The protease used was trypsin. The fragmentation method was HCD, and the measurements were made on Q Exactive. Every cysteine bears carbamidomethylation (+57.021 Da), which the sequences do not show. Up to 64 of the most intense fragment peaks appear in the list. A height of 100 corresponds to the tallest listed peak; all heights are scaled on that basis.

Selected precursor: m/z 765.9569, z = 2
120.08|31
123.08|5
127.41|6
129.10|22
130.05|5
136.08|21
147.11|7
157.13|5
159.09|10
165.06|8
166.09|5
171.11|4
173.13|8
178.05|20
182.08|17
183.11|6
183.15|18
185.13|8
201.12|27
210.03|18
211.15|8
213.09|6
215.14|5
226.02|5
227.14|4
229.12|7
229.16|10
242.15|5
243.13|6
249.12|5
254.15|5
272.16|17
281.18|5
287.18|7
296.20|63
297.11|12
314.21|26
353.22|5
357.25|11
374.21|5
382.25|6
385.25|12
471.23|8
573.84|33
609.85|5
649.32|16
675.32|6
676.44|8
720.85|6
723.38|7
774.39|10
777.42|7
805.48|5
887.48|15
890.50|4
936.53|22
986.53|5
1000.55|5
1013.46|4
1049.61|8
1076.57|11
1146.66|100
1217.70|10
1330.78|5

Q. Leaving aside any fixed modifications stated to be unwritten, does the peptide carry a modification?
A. No, nothing to report.

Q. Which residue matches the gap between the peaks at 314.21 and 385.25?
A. A residue mass of 71.04, that of alanine (A), matches the observed gap of 71.04.

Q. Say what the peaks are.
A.
y1: 147.11
y6: 676.44
y7: 805.48
y8: 936.53
y9: 1049.61
y10: 1146.66
y10(2+): 573.84
y11: 1217.70
y12: 1330.78
b2: 201.12
b3: 314.21
b4: 385.25
y1-18: 129.10
b2-18: 183.11
b3-18: 296.20
a2: 173.13
a4: 357.25
internal LA-28: 157.13
internal PI-28: 183.15
internal LA: 185.13
internal PI: 211.15
internal SLA-18: 254.15
internal SLA: 272.16
internal PIME: 471.23
internal PIMEGF: 675.32
immonium F: 120.08

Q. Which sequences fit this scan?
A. {"ISLAPIMEGFVILK": "99%"}

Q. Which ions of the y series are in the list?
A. y1, y6, y7, y8, y9, y10, y11 and y12.

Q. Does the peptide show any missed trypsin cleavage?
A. No, none.